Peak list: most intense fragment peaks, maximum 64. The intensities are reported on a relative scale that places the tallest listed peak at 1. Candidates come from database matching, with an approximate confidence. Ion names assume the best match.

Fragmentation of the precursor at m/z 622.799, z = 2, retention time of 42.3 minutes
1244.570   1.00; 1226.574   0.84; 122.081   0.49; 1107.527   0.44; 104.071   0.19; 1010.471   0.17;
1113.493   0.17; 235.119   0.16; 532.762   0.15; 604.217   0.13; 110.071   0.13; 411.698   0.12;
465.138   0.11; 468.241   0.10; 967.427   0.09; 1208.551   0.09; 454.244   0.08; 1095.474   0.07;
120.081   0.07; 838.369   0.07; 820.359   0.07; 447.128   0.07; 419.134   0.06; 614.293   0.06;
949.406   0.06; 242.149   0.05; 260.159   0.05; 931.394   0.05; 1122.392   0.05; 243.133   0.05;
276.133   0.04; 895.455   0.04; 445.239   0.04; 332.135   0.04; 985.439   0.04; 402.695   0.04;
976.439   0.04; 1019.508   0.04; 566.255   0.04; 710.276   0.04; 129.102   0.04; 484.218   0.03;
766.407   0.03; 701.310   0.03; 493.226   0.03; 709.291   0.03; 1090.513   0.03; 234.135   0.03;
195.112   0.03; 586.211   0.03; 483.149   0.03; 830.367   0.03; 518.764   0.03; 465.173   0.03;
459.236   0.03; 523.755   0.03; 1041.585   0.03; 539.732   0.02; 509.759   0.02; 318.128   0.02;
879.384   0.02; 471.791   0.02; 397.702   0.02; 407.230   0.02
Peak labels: y2 260.159, y3 407.230, y7 766.407, y8 895.455, y9 1010.471, y10 1107.527, b2 235.119, b7 710.276, b8 838.369, b9 985.439, b9^2 493.226, b10 1113.493, y2-H2O 242.149, y2-NH3 243.133, y10-NH3 1090.513, b3-H2O 332.135, b8-H2O 820.359, b9-H2O 967.427, b9-H2O^2 484.218, b10-H2O 1095.474, precursor-NH3^2 614.293, imm. H 110.071, imm. F 120.081
First choice: HPDESGSKFQL
Confidence in the match: 99%
Mods: none | Molecular formula: C54H81N15O19 | Matched intensity: 31% | Cleavages seen: 8 of 10 | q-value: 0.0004 | Organism: Homo sapiens | Precursor neutral mass: 1243.583 Da

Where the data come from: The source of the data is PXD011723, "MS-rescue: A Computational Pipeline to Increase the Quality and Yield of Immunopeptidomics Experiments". Sample source (organism): Homo sapiens. Prep note: protease digestion skipped. Which instrument? Orbitrap Fusion Lumos.